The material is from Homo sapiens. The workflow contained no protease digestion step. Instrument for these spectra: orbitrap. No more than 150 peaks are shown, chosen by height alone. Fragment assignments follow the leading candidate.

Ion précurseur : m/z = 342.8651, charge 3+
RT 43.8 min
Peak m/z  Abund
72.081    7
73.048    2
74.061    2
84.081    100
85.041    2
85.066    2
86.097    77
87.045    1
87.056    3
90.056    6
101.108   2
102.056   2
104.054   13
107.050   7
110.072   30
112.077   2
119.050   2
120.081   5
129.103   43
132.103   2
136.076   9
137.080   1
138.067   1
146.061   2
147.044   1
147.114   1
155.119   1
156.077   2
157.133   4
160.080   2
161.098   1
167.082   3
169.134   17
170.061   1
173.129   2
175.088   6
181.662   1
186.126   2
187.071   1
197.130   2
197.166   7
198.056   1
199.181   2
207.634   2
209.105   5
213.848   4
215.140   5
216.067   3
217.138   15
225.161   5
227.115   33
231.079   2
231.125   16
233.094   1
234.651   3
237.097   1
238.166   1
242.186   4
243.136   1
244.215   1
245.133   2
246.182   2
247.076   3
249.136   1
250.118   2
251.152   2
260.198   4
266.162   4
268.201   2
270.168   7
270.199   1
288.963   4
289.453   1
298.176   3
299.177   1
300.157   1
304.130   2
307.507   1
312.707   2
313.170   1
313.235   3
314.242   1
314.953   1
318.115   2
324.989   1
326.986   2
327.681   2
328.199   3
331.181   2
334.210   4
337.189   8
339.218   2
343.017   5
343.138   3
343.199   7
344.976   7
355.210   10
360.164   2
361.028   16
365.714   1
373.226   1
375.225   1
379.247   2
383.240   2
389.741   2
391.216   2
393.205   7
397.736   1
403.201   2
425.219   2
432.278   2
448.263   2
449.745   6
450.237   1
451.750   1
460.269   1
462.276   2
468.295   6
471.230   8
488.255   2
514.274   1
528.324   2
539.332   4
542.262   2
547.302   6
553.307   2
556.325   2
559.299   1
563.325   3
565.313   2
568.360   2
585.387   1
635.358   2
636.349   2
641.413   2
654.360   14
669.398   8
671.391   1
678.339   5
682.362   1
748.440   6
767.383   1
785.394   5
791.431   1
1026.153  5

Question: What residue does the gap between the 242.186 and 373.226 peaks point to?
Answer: The separation is 131.040, consistent with methionine (M) at residue mass 131.040.

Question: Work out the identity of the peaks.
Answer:
ion	m/z
y1	90.06
y2	227.12
y3	355.21
y4	468.30
y4²⁺	234.65
y5	539.33
y5²⁺	270.17
y6	654.36
y6²⁺	327.68
y7	785.39
y7²⁺	393.21
y8²⁺	449.75
b2	242.19
b3	373.23
b4	488.26
b5	559.30
y2-H2O	209.11
y6-H2O	636.35
y7-H2O	767.38
b2-NH3	225.16
b4-NH3	471.23
b5-NH3	542.26
b8-H2O²⁺	460.27
a1	101.11
prec-NH3³⁺	337.19
int DAL	300.16
int MDA	318.12
int LKH	379.25
imm K-NH3	84.08
imm L/I	86.10
imm M	104.05
imm H	110.07

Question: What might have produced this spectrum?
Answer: KLMDALKHA, very high